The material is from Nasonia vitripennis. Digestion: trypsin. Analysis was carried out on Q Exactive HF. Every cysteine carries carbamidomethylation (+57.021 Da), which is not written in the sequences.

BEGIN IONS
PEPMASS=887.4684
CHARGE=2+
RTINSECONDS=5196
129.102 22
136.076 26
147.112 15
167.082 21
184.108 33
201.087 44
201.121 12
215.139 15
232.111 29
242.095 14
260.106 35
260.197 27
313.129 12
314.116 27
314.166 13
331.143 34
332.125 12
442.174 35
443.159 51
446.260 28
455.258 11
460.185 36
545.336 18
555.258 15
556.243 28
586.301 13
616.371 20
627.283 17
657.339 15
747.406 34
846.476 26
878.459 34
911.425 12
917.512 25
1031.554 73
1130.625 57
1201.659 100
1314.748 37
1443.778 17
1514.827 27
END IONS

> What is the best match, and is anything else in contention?
QMAEIAVNAVMAVADLK (prob. 99%)

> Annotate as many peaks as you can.
y_12 = 1201.659, y_10 = 1031.554, y_11 = 1130.625, b_4-NH3 = 443.159, internal-AE = 201.087, y_13 = 1314.748, b_4 = 460.185, b_4-H2O = 442.174, b_2 = 260.106, p-H2O^2 = 878.459, b_3 = 331.143, y_7 = 747.406, a_2 = 232.111, y_4 = 446.260, b_5-NH3 = 556.243, y_15 = 1514.827, b_3-NH3 = 314.116, y_2 = 260.197, y_8 = 846.476, y_9 = 917.512, y_1-H2O = 129.102, y_6 = 616.371, b_6-NH3 = 627.283, y_14 = 1443.778, y_1 = 147.112, b_5-H2O = 555.258, b_2-H2O = 242.095, internal-MAE = 332.125, b_9-NH3 = 911.425, b_3-H2O = 313.129

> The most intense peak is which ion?
mz=1201.659; ion=y_12; description=the last 12 residues (AVNAVMAVADLK), charge 1+

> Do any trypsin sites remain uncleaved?
There are none.

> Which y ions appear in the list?
y1, y2, y4, y6, y7, y8, y9, y10, y11, y12, y13, y14 and y15.